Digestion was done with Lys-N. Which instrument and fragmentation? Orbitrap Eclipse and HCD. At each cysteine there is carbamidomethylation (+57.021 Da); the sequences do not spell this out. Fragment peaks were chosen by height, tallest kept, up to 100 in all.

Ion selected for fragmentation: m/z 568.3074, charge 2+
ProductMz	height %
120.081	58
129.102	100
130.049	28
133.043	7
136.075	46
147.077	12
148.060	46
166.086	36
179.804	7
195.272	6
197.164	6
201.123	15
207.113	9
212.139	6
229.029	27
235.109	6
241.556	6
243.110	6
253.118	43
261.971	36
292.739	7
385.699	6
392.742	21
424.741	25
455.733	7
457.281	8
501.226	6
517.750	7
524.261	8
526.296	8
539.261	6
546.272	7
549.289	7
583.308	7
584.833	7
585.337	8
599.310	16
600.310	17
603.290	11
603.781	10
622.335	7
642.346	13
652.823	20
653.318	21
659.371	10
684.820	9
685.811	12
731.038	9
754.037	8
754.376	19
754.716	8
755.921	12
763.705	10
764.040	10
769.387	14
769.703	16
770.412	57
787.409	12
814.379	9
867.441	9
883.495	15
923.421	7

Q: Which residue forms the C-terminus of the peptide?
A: Residue: phenylalanine (F).

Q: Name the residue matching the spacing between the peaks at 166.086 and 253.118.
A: Subtraction gives 87.032, which matches the residue mass of serine (S) (87.032).

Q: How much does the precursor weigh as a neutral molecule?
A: The value is 1134.600 Da, the product of (m/z − 1.00728) and 2.

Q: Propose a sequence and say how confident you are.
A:
1. KTQVAGGQLSF | 99%

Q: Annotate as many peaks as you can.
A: immonium F = 120.08 | b8+ = 770.41 | y2+ = 253.12 | y1+ = 166.09 | b9+ = 883.50 | b7+ = 642.35 | b4+ = 457.28 | b6+ = 585.34 | y2-H2O+ = 235.11 | int(GGQ) = 243.11 | b2-H2O+ = 212.14

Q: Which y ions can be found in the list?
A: y1 and y2.

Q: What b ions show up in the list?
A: b4, b6, b7, b8 and b9.

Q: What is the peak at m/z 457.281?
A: The signal at m/z 457.281 corresponds to b4+, namely the first 4 residues (KTQV), charge 1+.